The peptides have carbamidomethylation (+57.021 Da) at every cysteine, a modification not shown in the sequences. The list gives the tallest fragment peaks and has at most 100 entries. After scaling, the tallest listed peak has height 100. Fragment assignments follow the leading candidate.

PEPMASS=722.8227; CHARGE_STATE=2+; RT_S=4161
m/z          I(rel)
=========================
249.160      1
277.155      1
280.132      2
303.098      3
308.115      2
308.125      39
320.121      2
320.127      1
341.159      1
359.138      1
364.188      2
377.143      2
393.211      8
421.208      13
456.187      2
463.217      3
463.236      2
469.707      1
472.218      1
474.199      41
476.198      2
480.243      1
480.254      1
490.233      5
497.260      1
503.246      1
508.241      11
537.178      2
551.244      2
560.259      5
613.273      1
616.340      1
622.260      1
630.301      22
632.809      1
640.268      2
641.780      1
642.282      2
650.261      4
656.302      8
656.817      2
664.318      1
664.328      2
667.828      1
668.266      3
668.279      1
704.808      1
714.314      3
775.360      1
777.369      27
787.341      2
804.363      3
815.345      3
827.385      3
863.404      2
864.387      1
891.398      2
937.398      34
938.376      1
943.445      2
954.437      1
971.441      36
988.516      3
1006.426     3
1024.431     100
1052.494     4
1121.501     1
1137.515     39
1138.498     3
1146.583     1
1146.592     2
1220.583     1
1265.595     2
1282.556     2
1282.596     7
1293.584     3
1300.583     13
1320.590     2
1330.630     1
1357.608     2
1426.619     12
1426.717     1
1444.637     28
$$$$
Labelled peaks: {"y2": 320.127, "y3": 377.143, "y4": 474.199, "y5": 630.301, "y6": 777.369, "y7": 937.398, "y8": 1024.431, "y9": 1137.515, "y10": 1300.583, "y11": 1357.608, "b3": 308.125, "b4": 421.208, "b5": 508.241, "b6": 668.266, "b7": 815.345, "b8": 971.441, "b11++": 656.302, "y3-H2O": 359.138, "y4-H2O": 456.187, "y5-NH3": 613.273, "y8-H2O": 1006.426, "y9-H2O++": 560.259, "y10-H2O": 1282.556, "y10-NH3++": 642.282, "b5-H2O": 490.233, "b6-H2O": 650.261, "b11-H2O": 1293.584, "a3": 280.132, "a4": 393.211, "a5": 480.243, "a7": 787.341, "a8": 943.445, "p-NH3++": 714.314, "p": 1444.637, "internal YL-CO": 249.160, "internal YL": 277.155, "internal PGW": 341.159, "internal YLS": 364.188, "internal RPGW": 497.260, "internal SCFR": 551.244}
Plausible peptides:
#1 SGYLSCFRPGWD, probability 0.99
Error: +4.6 ppm
Intensity explained: 84%
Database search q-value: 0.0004
Observed mass: 1443.631 Da
Specificity: one end was not made by the enzyme
Stretches of unproven order: none

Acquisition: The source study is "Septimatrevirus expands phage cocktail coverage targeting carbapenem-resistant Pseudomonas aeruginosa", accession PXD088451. Enzyme: trypsin. Which instrument? timsTOF HT.